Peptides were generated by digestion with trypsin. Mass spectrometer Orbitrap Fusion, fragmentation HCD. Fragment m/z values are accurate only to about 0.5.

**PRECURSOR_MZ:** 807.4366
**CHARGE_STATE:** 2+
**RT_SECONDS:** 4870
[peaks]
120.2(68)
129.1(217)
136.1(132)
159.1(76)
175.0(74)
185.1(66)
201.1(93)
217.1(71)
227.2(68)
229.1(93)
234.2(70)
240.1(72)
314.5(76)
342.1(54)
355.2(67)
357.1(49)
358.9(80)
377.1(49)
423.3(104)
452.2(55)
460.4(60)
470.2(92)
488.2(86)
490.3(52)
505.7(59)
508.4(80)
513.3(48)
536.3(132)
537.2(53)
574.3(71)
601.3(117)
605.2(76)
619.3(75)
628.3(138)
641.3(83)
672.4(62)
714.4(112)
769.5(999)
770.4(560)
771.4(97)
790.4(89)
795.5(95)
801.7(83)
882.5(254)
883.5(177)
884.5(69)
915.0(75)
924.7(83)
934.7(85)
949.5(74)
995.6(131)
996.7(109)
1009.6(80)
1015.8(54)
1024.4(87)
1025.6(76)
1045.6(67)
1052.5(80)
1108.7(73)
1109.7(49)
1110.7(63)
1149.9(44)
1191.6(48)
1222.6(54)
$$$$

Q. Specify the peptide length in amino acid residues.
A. The peptide has 15 residues.

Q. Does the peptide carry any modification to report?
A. No, none to report.

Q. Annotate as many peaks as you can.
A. [(234.2, "y2 +SK"), (460.4, "y4 +II"), (672.4, "y6 +PD"), (769.5, "y7 +P"), (882.5, "y8 +L"), (995.6, "y9 +L"), (1108.7, "y10 +L"), (619.3, "b6"), (129.1, "y1-H2O"), (488.2, "b5-H2O"), (601.3, "b6-H2O"), (714.4, "b7-H2O"), (770.4, "y7 isotope"), (883.5, "y8 isotope"), (1109.7, "y10 isotope")]

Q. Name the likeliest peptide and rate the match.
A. ESSSDLLLPPDIISK
Confidence: confident
Alternatives: none

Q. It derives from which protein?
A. Zinc finger protein 318 (Znf318, Q99PP2), residues 1419 to 1433.

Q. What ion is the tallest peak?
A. m/z 769.5 corresponds to y7, i.e. the last 7 residues (PPDIISK), charge 1+.

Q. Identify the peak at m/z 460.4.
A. m/z 460.4 = y4; the last 4 residues (IISK), charge 1+.

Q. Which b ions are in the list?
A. b6.